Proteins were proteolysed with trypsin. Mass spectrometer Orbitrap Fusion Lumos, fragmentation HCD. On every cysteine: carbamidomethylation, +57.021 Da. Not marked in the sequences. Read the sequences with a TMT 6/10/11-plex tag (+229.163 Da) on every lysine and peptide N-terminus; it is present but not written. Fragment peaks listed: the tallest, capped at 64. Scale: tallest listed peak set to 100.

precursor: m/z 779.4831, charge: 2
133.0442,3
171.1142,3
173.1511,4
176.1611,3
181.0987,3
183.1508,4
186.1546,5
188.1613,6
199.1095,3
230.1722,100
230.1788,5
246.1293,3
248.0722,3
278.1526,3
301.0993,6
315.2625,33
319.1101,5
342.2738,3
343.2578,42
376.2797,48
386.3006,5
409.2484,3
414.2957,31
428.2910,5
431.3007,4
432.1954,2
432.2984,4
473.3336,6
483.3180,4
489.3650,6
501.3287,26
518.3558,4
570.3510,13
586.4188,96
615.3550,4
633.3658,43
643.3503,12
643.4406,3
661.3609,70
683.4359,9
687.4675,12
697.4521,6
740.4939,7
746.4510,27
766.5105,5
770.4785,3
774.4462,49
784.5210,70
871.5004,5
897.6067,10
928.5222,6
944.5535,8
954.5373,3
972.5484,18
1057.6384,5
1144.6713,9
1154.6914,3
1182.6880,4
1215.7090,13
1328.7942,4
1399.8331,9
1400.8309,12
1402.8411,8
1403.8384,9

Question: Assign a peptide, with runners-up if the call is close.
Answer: IASCLPTPLK (very high)

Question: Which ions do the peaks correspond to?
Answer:
230.17 intact tag
586.42 y3+
661.36 b4+
784.52 y5+
774.45 b5+
376.28 y1+
633.37 a4+
343.26 b1+
315.26 a1+
414.30 b2+
746.45 a5+
501.33 b3+
972.55 b7+
1215.71 y9+
687.47 y4+
643.35 b4-H2O+
897.61 y6+
1144.67 y8+
944.55 a7+
489.37 y2+
301.10 internal ASC-H2O
473.33 a3+
386.30 a2+
766.51 y5-H2O+
319.11 internal ASC
1057.64 y7+
871.50 b6+
1182.69 b9+
483.32 b3-H2O+
248.07 internal SC
954.54 b7-H2O+
133.04 immonium C(cam)
171.11 internal PT-CO
181.10 internal PT-H2O
199.11 internal PT
409.25 internal LPTP
1154.69 a9+
770.48 parent-H2O++
432.20 internal ASCL